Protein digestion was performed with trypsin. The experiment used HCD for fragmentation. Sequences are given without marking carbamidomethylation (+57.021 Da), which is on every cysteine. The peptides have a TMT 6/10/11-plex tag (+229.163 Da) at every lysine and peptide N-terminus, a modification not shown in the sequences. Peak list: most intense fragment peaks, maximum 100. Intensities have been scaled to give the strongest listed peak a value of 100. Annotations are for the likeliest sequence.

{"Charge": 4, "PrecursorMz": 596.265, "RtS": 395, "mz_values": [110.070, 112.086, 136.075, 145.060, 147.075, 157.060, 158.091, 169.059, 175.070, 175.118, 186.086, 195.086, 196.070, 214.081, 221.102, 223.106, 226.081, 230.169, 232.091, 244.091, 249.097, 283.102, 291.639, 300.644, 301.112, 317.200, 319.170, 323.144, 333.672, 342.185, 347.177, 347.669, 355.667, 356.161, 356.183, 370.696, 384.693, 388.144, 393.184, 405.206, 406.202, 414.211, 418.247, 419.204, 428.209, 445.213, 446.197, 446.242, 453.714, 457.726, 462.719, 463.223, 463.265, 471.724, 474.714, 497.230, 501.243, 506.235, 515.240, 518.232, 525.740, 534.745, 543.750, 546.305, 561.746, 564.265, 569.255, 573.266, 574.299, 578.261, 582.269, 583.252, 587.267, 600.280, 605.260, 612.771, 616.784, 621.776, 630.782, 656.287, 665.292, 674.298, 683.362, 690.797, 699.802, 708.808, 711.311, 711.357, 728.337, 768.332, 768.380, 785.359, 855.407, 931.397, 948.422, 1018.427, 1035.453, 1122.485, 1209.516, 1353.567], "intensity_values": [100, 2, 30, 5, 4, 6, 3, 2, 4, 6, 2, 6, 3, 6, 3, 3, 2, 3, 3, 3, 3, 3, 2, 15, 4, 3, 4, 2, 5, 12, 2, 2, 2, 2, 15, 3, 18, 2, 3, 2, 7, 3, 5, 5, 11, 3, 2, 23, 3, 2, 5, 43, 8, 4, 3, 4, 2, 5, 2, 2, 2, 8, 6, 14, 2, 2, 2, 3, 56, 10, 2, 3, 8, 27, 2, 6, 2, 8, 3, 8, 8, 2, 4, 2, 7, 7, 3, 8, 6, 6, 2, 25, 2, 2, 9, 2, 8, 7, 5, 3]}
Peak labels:
* 175.118 = y1 +R
* 319.170 = y3 +GS
* 406.202 = y4 +S
* 463.223 = y5 +G
* 600.280 = y6 +H
* 300.644 = y6++
* 728.337 = y7 +Q
* 785.359 = y8 +G
* 393.184 = y8++
* 948.422 = y9 +Y
* 474.714 = y9++
* 1035.453 = y10 +S
* 518.232 = y10++
* 1122.485 = y11 +S
* 561.746 = y11++
* 1209.516 = y12 +S
* 605.260 = y12++
* 1353.567 = y14 +GS
* 317.200 = b1 +S
* 446.242 = b2 +E
* 574.299 = b3 +Q
* 711.357 = b4 +H
* 356.183 = b4++
* 768.380 = b5 +G
* 384.693 = b5++
* 855.407 = b6 +S
* 428.209 = b6++
* 471.724 = b7++ +S
* 515.240 = b8++ +S
* 543.750 = b9++ +G
* 587.267 = b10++ +S
* 630.782 = b11++ +S
* 674.298 = b12++ +S
* 158.091 = y1-NH3
* 445.213 = y5-H2O
* 446.197 = y5-NH3
* 582.269 = y6-H2O
* 583.252 = y6-NH3
* 291.639 = y6-H2O++
* 711.311 = y7-NH3
* 355.667 = y7-H2O++
* 356.161 = y7-NH3++
* 768.332 = y8-NH3
* 931.397 = y9-NH3
* 1018.427 = y10-NH3
* 347.177 = b4-H2O++
* 347.669 = b4-NH3++
* 419.204 = b6-H2O++
* 462.719 = b7-H2O++
* 506.235 = b8-H2O++
* 534.745 = b9-H2O++
* 578.261 = b10-H2O++
* 621.776 = b11-H2O++
* 665.292 = b12-H2O++
* 708.808 = b13-H2O++
* 418.247 = a2
* 546.305 = a3
* 683.362 = a4
* 145.060 = internal-GS
* 147.075 = internal-SS-CO
* 157.060 = internal-SS-H2O
* 175.070 = internal-SS
* 186.086 = internal-GQ
* 195.086 = internal-HG
* 214.081 = internal-GSS-H2O
* 232.091 = internal-GSS
* 323.144 = internal-QHG
* 110.070 = immonium H
* 112.086 = immonium R-NH3
* 136.075 = immonium Y
* 230.169 = intact tag
Putative IDs: {"SEQHGSSSGSSSSYGQHGSGSR": 0.99}
Molecular formula: C90[13C]4H145N32[15N]O40
Calculated monoisotopic mass: 2381.0431 Da
Intensity explained: 86%
Cleavages seen: 20 of 21
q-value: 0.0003
Observed mass: 2381.031 Da
Stretches of unproven order: G20-S21